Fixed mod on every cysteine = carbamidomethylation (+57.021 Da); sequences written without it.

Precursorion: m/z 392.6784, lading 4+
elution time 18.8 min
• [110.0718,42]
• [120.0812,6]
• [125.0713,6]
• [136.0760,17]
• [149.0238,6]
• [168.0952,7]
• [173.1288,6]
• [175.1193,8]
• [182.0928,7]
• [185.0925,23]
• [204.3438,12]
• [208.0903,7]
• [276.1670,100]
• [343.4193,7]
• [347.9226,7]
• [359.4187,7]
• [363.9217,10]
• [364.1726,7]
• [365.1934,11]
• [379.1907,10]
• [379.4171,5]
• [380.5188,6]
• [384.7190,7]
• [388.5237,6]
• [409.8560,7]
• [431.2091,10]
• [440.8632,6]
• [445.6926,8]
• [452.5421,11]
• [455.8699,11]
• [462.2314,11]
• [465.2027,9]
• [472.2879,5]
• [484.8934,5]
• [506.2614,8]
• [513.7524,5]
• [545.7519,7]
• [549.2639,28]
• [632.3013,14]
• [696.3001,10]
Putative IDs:
- DPGAHSLGHM(+15.99)SADTR (confidence 0.99)
Molecular formula: C62H98N22O24S
Calculated mass: 1566.6845 Da
Error: -0.0 ppm
Intensity explained: 63%
Bond coverage: 10 of 14
Organism: Homo sapiens
Neutral mass: 1566.684 Da
Peak assignments:
110.0718 Imm-H
175.1193 y1
185.0925 a2
276.1670 y2
363.9217 y14^4
364.1726 y10^3
409.8560 y11^3
445.6926 y8^2
452.5421 y13^3
462.2314 y4
465.2027 b14^3
484.8934 y14^3
513.7524 y10-CH4SO^2
545.7519 y10^2
549.2639 y5
632.3013 y6-CH4SO
696.3001 y6

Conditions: The sample under study is from Homo sapiens. enzyme=trypsin. The experiment used HCD for fragmentation.